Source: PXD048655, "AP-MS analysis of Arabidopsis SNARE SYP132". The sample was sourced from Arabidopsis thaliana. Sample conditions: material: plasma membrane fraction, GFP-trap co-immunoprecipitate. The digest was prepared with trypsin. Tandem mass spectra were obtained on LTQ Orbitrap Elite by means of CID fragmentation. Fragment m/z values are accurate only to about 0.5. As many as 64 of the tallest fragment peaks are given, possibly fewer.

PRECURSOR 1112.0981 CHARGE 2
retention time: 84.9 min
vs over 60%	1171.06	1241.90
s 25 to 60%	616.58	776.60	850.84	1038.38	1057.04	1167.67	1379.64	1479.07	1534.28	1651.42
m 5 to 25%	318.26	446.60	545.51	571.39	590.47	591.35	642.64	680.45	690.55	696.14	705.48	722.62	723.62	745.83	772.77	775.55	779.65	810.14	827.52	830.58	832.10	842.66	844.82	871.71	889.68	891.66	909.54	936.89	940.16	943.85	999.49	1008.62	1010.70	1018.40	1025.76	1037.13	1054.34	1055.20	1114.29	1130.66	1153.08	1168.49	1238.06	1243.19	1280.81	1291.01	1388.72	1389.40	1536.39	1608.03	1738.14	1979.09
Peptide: LISGDSDFFANLVVEAVLSVK, secure
Chemical formula: C102H163N23O32 | Calculated mass: 2222.1835 Da | Error: -0.8 ppm | Explained intensity: 43% | Cleavages seen: 10 of 20 | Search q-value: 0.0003 | From protein: T-complex protein 1 subunit alpha (CCT1, P28769) | Residues: 163-183 | Protein's organism: Arabidopsis thaliana | Neutral mass: 2222.182 Da
What each peak is: 446.60 (y4), 545.51 (y5 or a6), 616.58 (y6), 745.83 (y7), 844.82 (y8), 943.85 (y9), 999.49 (y19(2+)), 1025.76 (a10), 1057.04 (y10), 1167.67 (b11), 1168.49 (b11 M+1), 1171.06 (y11), 1241.90 (y12), 1280.81 (b12), 1379.64 (b13), 1479.07 (b14), 1608.03 (b15), 1738.14 (y16), 1979.09 (y19-H2O)